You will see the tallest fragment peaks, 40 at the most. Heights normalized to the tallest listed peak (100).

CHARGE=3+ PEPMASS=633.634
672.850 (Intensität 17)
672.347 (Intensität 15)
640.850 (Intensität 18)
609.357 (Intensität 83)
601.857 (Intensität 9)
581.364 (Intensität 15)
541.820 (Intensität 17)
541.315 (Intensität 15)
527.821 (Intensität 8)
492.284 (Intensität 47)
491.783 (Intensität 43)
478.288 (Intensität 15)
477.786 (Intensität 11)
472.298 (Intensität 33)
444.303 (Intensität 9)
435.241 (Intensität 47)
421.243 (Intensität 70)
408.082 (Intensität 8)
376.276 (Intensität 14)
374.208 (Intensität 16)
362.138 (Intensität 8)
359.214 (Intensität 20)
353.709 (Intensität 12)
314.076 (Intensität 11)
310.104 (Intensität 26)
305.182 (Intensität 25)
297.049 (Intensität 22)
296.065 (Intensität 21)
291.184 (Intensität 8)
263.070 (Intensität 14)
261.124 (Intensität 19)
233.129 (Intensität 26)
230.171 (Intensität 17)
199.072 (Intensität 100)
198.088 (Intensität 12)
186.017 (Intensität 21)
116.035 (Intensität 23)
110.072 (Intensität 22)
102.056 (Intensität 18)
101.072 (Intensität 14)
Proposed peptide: (tmt)-EIHPYLVM(ox)DLEQS(ph) - high
Molecular formula: C78[13C]4H129N17[15N]O29PS
Share of listed intensity explained: 66%
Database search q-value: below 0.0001
Source protein: Apoptosis-associated speck-like protein containing a CARD (Pycard, Q9EPB4)
Taxon: Mus musculus
Neutral mass: 1897.880 Da
Stretches of unproven order: M8-D9, L10-E11
Matched peaks: 101.072 imm. Q, 102.056 imm. E, 110.072 imm. H, 186.017 y1, 230.171 whole tag, 233.129 internal PY-CO, 261.124 internal PY, 263.070 internal M(ox)D, 296.065 y2-H2O, 297.049 y2-NH3, 305.182 b3(2+), 314.076 y2, 353.709 b4(2+), 359.214 b1, 362.138 internal VM(ox)D, 374.208 internal PYL, 435.241 b5(2+), 444.303 a2, 472.298 b2, 491.783 b6(2+), 492.284 b6(2+) isotope, 541.315 b7(2+), 541.820 b7(2+) isotope, 581.364 a3, 609.357 b3, 672.347 b9(2+), 672.850 b9(2+) isotope

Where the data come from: The sample was taken from Mus musculus. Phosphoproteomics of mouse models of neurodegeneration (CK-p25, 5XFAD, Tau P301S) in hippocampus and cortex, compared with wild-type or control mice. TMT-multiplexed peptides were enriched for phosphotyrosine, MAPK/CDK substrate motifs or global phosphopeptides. Sample details: method: TMT labelled, phosphopeptide enrichment, LC-MS/MS. Proteins were proteolysed with trypsin. Method used for fragmentation: HCD.